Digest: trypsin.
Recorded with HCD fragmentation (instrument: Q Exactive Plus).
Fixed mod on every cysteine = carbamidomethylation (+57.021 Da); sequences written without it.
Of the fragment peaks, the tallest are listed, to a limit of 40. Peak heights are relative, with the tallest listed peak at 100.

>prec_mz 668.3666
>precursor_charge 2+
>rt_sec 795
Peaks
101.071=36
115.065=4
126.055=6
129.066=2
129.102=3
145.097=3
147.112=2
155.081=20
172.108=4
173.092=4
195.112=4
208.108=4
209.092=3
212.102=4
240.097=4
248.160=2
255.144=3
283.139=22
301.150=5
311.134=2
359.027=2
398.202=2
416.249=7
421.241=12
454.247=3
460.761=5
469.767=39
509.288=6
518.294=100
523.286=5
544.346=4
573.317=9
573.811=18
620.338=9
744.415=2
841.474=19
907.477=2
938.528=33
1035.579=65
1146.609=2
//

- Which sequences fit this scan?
  ATQPPPAEKPATK, 0.99

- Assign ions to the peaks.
  Q immonium at 101.071, y1-H2O at 129.102, a2 at 145.097, y1 at 147.112, b2-H2O at 155.081, b2 at 173.092, PP internal at 195.112, y2 at 248.160, b3-H2O at 283.139, b3 at 301.150, b4 at 398.202, y4 at 416.249, y8²⁺ at 421.241, y9-H2O²⁺ at 460.761, y9²⁺ at 469.767, y10-H2O²⁺ at 509.288, y10²⁺ at 518.294, PPAEK internal at 523.286, y5 at 544.346, y11-H2O²⁺ at 573.317, y11-NH3²⁺ at 573.811, PPPAEK internal at 620.338, y8 at 841.474, y9 at 938.528, y10 at 1035.579, y11-NH3 at 1146.609